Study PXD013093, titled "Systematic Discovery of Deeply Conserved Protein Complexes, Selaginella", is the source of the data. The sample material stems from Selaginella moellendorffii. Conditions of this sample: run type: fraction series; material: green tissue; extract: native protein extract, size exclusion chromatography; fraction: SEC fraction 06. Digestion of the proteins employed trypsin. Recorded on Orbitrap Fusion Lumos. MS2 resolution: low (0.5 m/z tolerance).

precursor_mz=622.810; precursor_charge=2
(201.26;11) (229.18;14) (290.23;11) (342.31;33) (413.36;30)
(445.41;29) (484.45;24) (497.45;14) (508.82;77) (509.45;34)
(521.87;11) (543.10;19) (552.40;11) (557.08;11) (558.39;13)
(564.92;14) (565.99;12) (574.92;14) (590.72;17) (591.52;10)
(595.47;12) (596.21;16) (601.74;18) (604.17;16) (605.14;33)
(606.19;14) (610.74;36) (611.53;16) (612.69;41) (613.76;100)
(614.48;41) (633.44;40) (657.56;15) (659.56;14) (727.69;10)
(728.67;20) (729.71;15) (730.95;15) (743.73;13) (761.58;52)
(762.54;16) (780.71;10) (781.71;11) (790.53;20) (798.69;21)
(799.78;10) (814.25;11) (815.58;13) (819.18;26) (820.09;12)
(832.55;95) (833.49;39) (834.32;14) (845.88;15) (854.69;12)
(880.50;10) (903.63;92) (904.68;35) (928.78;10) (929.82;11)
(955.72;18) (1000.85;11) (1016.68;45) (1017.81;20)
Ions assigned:
- 290.23: y(2)
- 633.44: y(5)
- 761.58: y(6)
- 832.55: y(7)
- 903.63: y(8)
- 1016.68: y(9)
- 508.82: y(9)++
- 229.18: b(2)
- 342.31: b(3)
- 413.36: b(4)
- 484.45: b(5)
- 955.72: b(9)
- 595.47: b(6)-NH3
- 201.26: a(2)
- 613.76: prec-H2O++
- 762.54: y(6) isotope
- 833.49: y(7) isotope
- 904.68: y(8) isotope
- 1017.81: y(9) isotope
Match: DILAAQDEVDR [0.99]
Mods: none | Elemental formula: C51H85N15O21 | Intensity explained: 50% | Bonds covered: 6 of 10 | From protein: Uncharacterized protein AGB1-2 (AGB1-2, D8R8Y3) | Precursor neutral mass: 1243.605 Da | Residues the ladder does not order: D1-I2, D7-V9, D10-R11